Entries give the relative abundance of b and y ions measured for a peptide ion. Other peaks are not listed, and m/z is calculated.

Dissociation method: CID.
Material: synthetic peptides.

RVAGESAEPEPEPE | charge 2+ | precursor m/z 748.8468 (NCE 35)
245.113 / 44 "y2"
471.209 / 35 "y4"
513.278 / 7 "b5"
562.273 / 1 "b11++"
600.251 / 3 "y5"
626.794 / 8 "b12++"
671.347 / 14 "b7"
675.320 / 4 "b13++"
697.304 / 73 "y6"
800.390 / 90 "b8"
826.346 / 8 "y7"
897.442 / 4 "b9"
984.416 / 6 "y9"
1026.485 / 90 "b10"
1123.538 / 2 "b11"
1170.480 / 1 "y11"
1241.517 / 2 "y12"
1252.580 / 100 "b12"

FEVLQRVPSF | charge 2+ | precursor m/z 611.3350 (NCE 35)
253.118 / 4 "y2"
277.118 / 11 "b2"
350.171 / 52 "y3"
376.187 / 10 "b3"
423.745 / 1 "y7++"
436.753 / 2 "b7++"
449.239 / 7 "y4"
473.279 / 6 "y8++"
485.279 / 6 "b8++"
489.271 / 4 "b4"
528.795 / 9 "b9++"
537.801 / 1 "y9++"
605.341 / 6 "y5"
733.399 / 17 "y6"
773.430 / 8 "b6"
846.483 / 16 "y7"
872.499 / 100 "b7"
945.552 / 15 "y8"

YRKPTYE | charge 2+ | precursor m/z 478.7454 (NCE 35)
148.060 / 8 "y1"
311.124 / 44 "y2"
320.172 / 21 "b2"
323.687 / 26 "b5++"
397.214 / 100 "y6++"
405.219 / 97 "b6++"
412.171 / 3 "y3"
448.267 / 44 "b3"
509.224 / 23 "y4"
545.319 / 5 "b4"
637.319 / 13 "y5"
646.367 / 87 "b5"
793.420 / 10 "y6"
809.430 / 13 "b6"

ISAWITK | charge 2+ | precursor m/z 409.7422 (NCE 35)
147.113 / 2 "y1"
201.123 / 30 "b2"
248.160 / 5 "y2"
309.684 / 2 "y5++"
361.245 / 4 "y3"
458.240 / 2 "b4"
547.324 / 13 "y4"
571.324 / 2 "b5"
618.361 / 100 "y5"
672.372 / 2 "b6"
705.393 / 76 "y6"

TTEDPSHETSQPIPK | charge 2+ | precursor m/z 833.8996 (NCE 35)
244.166 / 14 "y2"
332.145 / 1 "b3"
357.250 / 3 "y3"
385.724 / 2 "y7++"
447.172 / 11 "b4"
454.302 / 17 "y4"
518.775 / 7 "y9++"
544.225 / 2 "b5"
562.291 / 4 "y10++"
582.361 / 3 "y5"
607.252 / 1 "b11++"
610.817 / 59 "y11++"
631.257 / 4 "b6"
655.778 / 4 "b12++"
668.331 / 34 "y12++"
669.393 / 15 "y6"
712.320 / 6 "b13++"
732.852 / 14 "y13++"
760.847 / 6 "b14++"
768.316 / 9 "b7"
770.441 / 22 "y7"
783.376 / 3 "y14++"
897.358 / 7 "b8"
899.483 / 17 "y8"
998.406 / 10 "b9"
1036.542 / 8 "y9"
1085.438 / 5 "b10"
1123.574 / 9 "y10"
1213.497 / 34 "b11"
1220.627 / 50 "y11"
1310.550 / 2 "b12"
1335.654 / 2 "y12"
1423.634 / 100 "b13"